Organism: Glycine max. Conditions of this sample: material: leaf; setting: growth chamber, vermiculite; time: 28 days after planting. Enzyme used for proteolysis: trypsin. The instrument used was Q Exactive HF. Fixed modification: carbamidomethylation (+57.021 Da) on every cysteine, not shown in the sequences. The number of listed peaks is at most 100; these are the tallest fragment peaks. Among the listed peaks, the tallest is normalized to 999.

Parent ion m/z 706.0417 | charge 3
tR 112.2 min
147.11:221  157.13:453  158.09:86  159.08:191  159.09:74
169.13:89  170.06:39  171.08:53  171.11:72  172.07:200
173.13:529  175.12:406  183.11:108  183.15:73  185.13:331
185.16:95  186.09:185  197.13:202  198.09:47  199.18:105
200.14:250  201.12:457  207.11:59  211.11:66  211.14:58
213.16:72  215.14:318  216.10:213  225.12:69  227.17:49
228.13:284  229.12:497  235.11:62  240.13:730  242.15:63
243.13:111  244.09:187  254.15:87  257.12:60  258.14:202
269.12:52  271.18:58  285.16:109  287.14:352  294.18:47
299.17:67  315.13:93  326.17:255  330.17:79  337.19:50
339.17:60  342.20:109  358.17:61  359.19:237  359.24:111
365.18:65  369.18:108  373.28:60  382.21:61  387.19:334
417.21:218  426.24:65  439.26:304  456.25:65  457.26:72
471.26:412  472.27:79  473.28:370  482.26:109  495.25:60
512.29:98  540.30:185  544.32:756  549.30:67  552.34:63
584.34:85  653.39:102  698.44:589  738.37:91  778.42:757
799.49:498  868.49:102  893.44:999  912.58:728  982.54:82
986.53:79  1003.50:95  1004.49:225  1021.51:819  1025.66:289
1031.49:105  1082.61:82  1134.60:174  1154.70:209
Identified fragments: 893.44 [y8] | 1021.51 [y9] | 778.42 [y7] | 544.32 [y5] | 157.13 [a2] | 471.26 [b5] | 175.12 [y1] | 473.28 [y4] | 287.14 [int. TNA] | 185.13 [b2] | 1004.49 [y9-NH3] | 1134.60 [y10] | 359.24 [y3] | 285.16 [int. IGN] | 868.49 [b9] | 1003.50 [y9-H2O] | 315.13 [int. QDA] | 738.37 [y13^2] | 158.09 [y1-NH3] | 584.34 [b6] | 982.54 [b10] | 299.17 [int. NAI] | 456.25 [y4-NH3] | 242.15 [int. AIG] | 382.21 [b4-H2O] | 257.12 [int. ANA] | 271.18 [y2-NH3] | 269.12 [int. TNA-H2O]
Suggested sequence: ALTNAIGNLNIQDAYANALR 0.99
Chemical formula: C91H150N28O30
Theoretical neutral mass: 2115.1073 Da
Precursor error: -1.9 ppm
Explained intensity: 39%
Bond coverage: 13 of 19
From protein: Alpha-1,4 glucan phosphorylase (LOC100789789, I1KYU6)
Residues: 104-123
Precursor neutral mass: 2115.103 Da
Order not shown by the fragments: A1-L2, T3-A5, N8-L9, A14-Y15, A18-L19
Further peaks fit a co-eluting peptide: GTVEIITPVELIK [z=2] - 147.11 [y1] | 159.08 [b2] | 258.14 [b3] | 373.28 [y3] | 387.19 [b4] | 698.44 [y6] | 799.49 [y7] | 912.58 [y8] | 1025.66 [y9] | 1154.70 [y10]